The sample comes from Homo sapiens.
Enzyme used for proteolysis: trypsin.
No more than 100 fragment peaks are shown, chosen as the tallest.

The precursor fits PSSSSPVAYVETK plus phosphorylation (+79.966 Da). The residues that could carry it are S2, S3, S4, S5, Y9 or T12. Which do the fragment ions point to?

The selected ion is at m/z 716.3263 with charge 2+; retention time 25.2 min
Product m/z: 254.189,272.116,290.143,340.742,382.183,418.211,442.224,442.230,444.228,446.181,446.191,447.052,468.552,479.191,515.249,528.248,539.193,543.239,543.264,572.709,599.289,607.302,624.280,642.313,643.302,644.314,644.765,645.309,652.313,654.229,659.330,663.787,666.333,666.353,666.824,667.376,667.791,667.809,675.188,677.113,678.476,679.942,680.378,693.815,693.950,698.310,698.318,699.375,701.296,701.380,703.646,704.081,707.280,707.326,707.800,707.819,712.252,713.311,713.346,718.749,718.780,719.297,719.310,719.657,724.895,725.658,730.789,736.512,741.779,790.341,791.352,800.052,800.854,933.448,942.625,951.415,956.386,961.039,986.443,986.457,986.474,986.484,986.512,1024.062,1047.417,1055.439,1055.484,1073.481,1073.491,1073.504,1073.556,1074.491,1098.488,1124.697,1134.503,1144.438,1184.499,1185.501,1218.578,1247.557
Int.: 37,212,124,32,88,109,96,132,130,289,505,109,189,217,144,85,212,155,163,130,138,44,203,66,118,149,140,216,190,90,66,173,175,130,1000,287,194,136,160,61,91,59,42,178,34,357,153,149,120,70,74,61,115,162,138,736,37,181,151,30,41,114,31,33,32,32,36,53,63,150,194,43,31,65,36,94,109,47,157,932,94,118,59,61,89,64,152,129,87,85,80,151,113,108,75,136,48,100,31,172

b9 at 956.386, b10 at 1055.439 and b11 at 1184.499 will fit Y9 but will not fit T12. A fit to b5 at 446.191, b6 at 543.239 and y8 at 986.457 is obtained with Y9 and not with S5. Evidence: b5 at 446.191, b6 at 543.239 and y8 at 986.457. Fits Y9. Does not fit S4. The answer is Y9, corresponding to PSSSSPVAY[+79.9663]VETK.

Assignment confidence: 99%
Matched peaks: 446.191 = b5; 515.249 = a6; 528.248 = y9-H2O++; 543.239 = b6; 624.280 = y11++; 642.313 = b7; 667.791 = y12++; 701.296 = y5-H2O; 707.326 = prec-H2O++; 707.819 = prec-NH3++; 713.346 = b8; 719.297 = y5; 790.341 = y6; 956.386 = b9; 986.457 = y8; 1055.439 = b10; 1055.484 = y9-H2O; 1073.491 = y9; 1184.499 = b11; 1247.557 = y11